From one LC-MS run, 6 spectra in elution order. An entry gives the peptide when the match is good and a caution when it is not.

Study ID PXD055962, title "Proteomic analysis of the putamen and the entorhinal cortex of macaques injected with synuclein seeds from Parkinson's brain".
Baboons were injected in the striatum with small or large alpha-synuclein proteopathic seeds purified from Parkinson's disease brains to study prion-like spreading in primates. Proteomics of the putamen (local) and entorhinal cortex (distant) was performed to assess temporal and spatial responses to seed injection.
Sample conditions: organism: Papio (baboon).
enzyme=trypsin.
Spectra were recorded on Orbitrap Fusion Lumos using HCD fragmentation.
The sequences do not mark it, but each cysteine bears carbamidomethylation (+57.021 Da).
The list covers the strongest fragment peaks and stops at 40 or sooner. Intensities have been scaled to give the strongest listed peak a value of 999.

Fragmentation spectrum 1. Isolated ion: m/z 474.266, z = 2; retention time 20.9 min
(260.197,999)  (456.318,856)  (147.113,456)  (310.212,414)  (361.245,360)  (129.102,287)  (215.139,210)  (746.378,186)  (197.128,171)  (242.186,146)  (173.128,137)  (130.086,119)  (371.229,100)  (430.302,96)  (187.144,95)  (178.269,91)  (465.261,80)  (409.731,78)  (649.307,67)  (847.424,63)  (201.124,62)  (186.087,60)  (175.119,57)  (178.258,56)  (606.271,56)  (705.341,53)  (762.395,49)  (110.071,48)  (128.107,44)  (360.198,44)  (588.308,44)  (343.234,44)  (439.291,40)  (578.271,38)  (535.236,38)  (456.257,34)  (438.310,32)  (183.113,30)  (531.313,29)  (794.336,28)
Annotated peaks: nothing assigned
Interpretation: no confident match
Measured neutral mass: 946.517 Da

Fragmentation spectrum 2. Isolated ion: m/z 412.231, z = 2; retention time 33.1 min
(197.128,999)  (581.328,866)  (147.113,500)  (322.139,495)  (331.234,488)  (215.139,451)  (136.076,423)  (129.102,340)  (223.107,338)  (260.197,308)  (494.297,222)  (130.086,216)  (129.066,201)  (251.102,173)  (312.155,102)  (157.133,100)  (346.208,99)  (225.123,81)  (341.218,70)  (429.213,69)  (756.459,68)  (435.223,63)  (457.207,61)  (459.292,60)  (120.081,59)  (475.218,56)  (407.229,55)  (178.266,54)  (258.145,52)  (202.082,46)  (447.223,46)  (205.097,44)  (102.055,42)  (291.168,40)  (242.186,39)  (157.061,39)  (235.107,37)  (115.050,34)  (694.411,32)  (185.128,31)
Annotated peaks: 102.055 a1, 129.102 y1-H2O, 130.086 y1-NH3, 136.076 Imm-Y, 147.113 y1, 157.133 int(AI-CO), 185.128 int(AI), 215.139 a2, 223.107 int(SY-CO), 225.123 b2-H2O, 235.107 int(YA), 242.186 y2-H2O, 251.102 int(SY), 260.197 y2, 291.168 y5 2+, 312.155 b3-H2O, 322.139 int(SYA), 331.234 y3, 435.223 int(ISYA), 475.218 b4-H2O, 494.297 y4, 581.328 y5, 694.411 y6
Interpretation: EISYAIK
Conf.: 0.98
Modifications: none | Formula: C38H62N8O12 | Measured neutral mass: 822.447 Da | Order taken from the database: none

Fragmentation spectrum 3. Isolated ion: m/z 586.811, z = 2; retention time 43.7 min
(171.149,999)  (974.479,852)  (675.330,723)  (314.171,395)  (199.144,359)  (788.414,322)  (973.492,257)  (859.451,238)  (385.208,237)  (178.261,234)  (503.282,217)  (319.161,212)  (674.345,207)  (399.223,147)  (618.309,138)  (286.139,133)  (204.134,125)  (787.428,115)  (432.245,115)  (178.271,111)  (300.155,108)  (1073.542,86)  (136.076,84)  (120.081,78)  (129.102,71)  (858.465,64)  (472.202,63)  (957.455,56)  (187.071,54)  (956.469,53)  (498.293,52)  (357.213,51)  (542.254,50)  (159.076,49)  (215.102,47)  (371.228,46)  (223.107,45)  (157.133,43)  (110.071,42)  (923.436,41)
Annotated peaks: nothing assigned
Interpretation: unknown
Measured neutral mass: 1171.607 Da
Some peaks fit a peptide that may have been co-isolated: VVDALGNAIDGK (2+, m/z 586.32): 199.144 b2, 204.134 y2, 314.171 b3, 319.161 y3, 385.208 b4, 432.245 y4, 498.293 b5, 503.282 y5, 674.345 y7, 787.428 y8, 858.465 y9, 973.492 y10

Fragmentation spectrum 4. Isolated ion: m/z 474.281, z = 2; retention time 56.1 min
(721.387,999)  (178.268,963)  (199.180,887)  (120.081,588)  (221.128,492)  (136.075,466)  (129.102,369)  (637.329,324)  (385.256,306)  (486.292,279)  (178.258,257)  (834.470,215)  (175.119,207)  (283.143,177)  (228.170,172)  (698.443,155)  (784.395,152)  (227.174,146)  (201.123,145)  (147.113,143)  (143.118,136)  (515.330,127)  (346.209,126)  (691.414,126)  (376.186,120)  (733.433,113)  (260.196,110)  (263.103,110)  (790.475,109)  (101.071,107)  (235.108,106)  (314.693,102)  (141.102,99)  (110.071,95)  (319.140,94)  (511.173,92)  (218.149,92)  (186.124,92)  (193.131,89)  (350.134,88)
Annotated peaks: 101.071 Imm-Q, 120.081 Imm-F, 129.102 y1-H2O, 147.113 y1, 199.180 a2, 201.123 y2-NH3, 218.149 y2, 227.174 b2, 346.209 y3, 376.186 int(IDF), 721.387 y6, 834.470 y7
Interpretation: LIDFLQAK
Conf.: 0.80
Could also be: none of these (prob. 0.20)
Measured neutral mass: 946.547 Da

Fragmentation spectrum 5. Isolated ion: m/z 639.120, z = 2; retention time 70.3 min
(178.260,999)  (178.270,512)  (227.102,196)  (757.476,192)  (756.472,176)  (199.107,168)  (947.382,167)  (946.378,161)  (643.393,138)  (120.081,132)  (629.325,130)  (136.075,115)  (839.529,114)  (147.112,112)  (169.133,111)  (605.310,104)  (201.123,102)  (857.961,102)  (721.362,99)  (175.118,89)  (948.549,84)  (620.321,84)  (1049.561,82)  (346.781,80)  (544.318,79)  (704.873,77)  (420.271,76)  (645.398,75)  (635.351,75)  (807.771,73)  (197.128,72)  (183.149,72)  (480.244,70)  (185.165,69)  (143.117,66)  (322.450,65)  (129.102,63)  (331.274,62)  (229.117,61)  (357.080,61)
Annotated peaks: nothing assigned
Interpretation: unidentified
Measured neutral mass: 1276.225 Da

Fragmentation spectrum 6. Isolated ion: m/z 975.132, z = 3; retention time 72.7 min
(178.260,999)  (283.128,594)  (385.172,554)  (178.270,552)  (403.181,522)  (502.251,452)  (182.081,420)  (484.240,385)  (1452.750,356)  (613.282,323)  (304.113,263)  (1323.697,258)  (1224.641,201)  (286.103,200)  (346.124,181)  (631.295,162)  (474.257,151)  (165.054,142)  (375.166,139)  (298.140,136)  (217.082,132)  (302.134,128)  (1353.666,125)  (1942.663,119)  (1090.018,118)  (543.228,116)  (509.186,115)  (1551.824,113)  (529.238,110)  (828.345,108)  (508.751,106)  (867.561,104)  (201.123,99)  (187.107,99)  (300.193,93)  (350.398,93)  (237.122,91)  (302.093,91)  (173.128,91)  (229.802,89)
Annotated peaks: nothing assigned
Interpretation: none found
Measured neutral mass: 2922.374 Da